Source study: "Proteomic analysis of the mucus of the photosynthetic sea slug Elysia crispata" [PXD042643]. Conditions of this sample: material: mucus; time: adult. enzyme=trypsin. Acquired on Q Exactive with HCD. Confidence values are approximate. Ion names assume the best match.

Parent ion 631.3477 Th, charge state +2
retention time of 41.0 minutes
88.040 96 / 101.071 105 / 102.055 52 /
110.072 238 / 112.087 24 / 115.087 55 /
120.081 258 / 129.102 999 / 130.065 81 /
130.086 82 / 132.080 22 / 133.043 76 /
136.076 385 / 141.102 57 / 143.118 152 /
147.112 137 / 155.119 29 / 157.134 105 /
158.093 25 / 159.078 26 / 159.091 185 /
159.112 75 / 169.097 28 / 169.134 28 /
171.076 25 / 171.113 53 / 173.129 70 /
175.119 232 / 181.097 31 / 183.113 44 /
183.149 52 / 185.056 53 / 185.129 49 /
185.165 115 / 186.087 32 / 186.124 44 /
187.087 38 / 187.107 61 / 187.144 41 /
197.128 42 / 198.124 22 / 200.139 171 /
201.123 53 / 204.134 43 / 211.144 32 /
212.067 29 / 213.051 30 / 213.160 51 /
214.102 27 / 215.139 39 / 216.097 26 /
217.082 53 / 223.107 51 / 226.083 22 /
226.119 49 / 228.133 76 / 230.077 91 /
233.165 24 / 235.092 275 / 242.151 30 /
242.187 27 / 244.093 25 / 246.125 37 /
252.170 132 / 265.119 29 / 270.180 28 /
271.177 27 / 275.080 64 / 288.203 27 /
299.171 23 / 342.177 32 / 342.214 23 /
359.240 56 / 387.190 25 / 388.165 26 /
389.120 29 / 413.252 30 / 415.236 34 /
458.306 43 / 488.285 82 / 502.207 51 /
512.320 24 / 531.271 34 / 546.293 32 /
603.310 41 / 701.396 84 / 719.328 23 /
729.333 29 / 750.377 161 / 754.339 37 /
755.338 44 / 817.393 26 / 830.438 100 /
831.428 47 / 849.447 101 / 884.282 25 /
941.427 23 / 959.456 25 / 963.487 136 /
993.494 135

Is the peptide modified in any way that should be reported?
Nope.

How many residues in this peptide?
A total of 11 residues.

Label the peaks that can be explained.
175.119 (y1); 288.203 (y2); 359.240 (y3); 488.285 (y4); 603.310 (y5); 750.377 (y6); 849.447 (y7); 963.487 (y8); 546.293 (y9++); 171.113 (b2); 413.252 (b4); 512.320 (b5); 158.093 (y1-NH3); 271.177 (y2-NH3); 342.214 (y3-NH3); 831.428 (y7-H2O); 143.118 (a2); 88.040 (immonium D); 102.055 (immonium E); 112.087 (immonium R-NH3); 120.081 (immonium F)

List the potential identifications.
GLKNVFDEAIR (secure, 99%)

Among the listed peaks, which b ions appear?
b2, b4 and b5.

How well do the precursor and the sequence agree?
Since the calculated m/z is 631.3486, the error works out to -1.4 ppm.